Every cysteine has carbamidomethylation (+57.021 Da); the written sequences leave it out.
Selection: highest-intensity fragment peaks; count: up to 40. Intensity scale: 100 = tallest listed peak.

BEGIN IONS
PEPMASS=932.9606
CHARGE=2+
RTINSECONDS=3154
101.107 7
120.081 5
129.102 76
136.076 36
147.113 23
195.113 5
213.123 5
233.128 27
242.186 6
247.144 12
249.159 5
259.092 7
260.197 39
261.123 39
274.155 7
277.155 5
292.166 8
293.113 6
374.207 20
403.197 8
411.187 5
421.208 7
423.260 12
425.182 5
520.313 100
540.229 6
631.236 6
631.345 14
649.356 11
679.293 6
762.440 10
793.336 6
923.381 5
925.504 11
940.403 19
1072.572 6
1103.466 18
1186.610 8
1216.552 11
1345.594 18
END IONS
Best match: KYEEENFYLEPYLK
How sure: almost certain, 99%
Mods: none; Elemental formula: C89H125N17O27; Calculated monoisotopic mass: 1863.8931 Da; Mass error: +7.3 ppm; Intensity explained: 94%; Protein's organism: Homo sapiens; Neutral mass: 1863.907 Da; Residues whose order the peaks leave open: K1-Y2
Identified fragments:
520.31 → y4
129.10 → y1-H2O
261.12 → int PY
260.20 → y2
136.08 → imm Y
233.13 → int PY-CO
147.11 → y1
374.21 → int PYL
940.40 → b7
1345.59 → b10
1103.47 → b8
631.35 → y5-H2O
423.26 → y3
925.50 → y7
1216.55 → b9
649.36 → y5
762.44 → y6
292.17 → b2
403.20 → b3-H2O
1186.61 → y9
259.09 → int EE
421.21 → b3
274.16 → b2-H2O
101.11 → a1
242.19 → y2-H2O
293.11 → int YE
1072.57 → y8
793.34 → b6
679.29 → b5
425.18 → int NFY
120.08 → imm F
923.38 → b7-NH3
277.16 → int YL
249.16 → int YL-CO

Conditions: This sample is of Homo sapiens origin. Fragmentation was done with HCD.